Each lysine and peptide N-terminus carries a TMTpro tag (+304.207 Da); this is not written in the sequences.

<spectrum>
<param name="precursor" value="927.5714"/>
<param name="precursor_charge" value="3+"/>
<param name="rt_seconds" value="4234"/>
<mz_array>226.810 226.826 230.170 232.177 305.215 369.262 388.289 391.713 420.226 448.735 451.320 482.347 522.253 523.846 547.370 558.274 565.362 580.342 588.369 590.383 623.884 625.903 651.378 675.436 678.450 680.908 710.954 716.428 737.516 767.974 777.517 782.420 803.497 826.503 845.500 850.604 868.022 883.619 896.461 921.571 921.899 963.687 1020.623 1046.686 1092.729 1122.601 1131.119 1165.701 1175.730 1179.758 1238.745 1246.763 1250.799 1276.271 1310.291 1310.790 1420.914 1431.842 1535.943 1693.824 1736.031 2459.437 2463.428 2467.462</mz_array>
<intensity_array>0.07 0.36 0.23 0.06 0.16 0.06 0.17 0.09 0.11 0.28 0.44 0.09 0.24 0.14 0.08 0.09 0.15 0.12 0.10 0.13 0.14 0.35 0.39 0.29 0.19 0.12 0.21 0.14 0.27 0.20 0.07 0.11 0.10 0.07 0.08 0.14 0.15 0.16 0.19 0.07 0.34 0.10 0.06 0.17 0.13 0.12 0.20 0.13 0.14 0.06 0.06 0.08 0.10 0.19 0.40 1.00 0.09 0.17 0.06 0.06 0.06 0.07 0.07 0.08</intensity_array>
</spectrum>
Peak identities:
451.320  y1 +K
883.619  y2 +K
1046.686  y3 +Y
523.846  y3++
1175.730  y4 +E
588.369  y4++
1246.763  y5 +A
623.884  y5++
680.908  y6++ +N
1431.842  y7 +A
716.428  y7++
737.516  b1 +K
369.262  b1++
850.604  b2 +L
963.687  b3 +I
482.347  b3++
1092.729  b4 +E
1179.758  b5 +S
590.383  b5++
1250.799  b6 +A
625.903  b6++
675.436  b7++ +V
1420.914  b8 +A
710.954  b8++
767.974  b9++ +N
803.497  b10++ +A
868.022  b11++ +E
1165.701  b13++ +YK
921.571  precursor-H2O+++
921.899  precursor-NH3+++
305.215  whole tag
Suggested sequence: KLIESAVANAEYKK
Confidence in the match: confident, 99%
Formula: C102[13C]28H218N22[15N]8O34; Monoisotopic mass: 2779.6954 Da; Explained intensity: 47%; Bond coverage: 13 of 13; From protein: Large ribosomal subunit protein uL22 (rplV, Q6MJ19); Location: 49-62; Organism: Bdellovibrio bacteriovorus; Observed mass: 2779.692 Da
Likely also present: GAFAMGGM[Oxidation]AAFIPSKDEEHNNQVLNK (4+), giving y2 565.362, b3 580.342, b4 651.378, y3 678.450, y4 777.517, b5 782.420, b7 896.461

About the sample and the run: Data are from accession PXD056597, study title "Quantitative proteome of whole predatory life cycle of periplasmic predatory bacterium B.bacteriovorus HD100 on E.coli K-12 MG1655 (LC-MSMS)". Sample source (organism): Bdellovibrio bacteriovorus HD100. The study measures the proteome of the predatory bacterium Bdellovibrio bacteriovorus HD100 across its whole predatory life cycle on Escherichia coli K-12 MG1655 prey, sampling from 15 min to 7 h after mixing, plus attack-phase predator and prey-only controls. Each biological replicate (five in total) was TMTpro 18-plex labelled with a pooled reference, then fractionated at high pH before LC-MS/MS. For digestion, trypsin was used. Instrument of acquisition: Orbitrap Fusion Lumos.